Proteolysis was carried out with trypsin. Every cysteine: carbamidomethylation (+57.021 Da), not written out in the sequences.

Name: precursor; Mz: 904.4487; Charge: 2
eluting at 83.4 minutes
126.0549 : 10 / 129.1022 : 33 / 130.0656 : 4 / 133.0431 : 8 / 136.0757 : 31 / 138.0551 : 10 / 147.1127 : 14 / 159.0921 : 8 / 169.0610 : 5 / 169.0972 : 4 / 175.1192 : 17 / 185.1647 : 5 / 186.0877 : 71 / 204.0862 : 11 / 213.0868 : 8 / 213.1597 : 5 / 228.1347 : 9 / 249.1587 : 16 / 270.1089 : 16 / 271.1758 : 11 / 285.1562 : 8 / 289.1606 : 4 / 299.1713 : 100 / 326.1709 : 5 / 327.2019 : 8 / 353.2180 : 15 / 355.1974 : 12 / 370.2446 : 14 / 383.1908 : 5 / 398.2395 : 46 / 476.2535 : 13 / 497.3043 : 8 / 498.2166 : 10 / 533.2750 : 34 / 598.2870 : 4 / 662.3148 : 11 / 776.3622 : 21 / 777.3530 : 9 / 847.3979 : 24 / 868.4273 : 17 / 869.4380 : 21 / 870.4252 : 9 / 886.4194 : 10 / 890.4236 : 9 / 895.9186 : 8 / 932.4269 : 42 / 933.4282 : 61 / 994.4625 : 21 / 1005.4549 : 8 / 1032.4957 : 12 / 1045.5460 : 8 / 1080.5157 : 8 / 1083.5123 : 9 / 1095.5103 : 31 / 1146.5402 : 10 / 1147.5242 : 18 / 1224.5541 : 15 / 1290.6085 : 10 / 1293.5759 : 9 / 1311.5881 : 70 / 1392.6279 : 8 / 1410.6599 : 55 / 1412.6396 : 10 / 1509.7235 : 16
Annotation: 129.1022 y1-H2O, 147.1127 y1, 169.0610 b2-NH3, 185.1647 int(LV-CO), 186.0877 b2, 213.1597 int(LV), 228.1347 int(NL), 271.1758 a3, 299.1713 b3, 327.2019 int(NLV), 370.2446 a4, 398.2395 b4, 476.2535 y4, 497.3043 b5, 533.2750 y5, 662.3148 y6, 776.3622 y7, 847.3979 y8, 994.4625 y9, 1095.5103 y10, 1224.5541 y11, 1293.5759 y12-H2O, 1311.5881 y12, 1410.6599 y13, 1509.7235 y14
Interpretation: ANLVVSETFANEGPTMK, probability 0.99
Modifications: none
Precursor mass error: +0.4 ppm
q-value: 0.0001
Order not fixed by the main ion series: A1-N2, P14-M16